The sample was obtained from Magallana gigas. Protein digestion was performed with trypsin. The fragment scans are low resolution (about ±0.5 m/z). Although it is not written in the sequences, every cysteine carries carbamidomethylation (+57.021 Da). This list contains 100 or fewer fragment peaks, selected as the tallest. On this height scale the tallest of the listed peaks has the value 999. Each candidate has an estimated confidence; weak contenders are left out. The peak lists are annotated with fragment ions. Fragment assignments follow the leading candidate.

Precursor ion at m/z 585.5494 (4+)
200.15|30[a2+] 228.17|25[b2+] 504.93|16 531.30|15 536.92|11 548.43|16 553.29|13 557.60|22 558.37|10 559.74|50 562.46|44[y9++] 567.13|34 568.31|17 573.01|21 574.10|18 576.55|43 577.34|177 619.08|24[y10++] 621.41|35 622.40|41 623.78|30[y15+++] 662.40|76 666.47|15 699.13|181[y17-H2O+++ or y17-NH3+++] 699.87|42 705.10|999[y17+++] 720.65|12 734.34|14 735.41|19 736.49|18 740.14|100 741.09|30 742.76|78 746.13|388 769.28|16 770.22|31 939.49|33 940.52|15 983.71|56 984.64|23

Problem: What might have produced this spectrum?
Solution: NIQDLFKDEIDENVLYKDK
Match probability: 99%

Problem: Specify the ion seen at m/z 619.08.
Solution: m/z 619.08, ion y10++, the last 10 residues (IDENVLYKDK), charge 2+.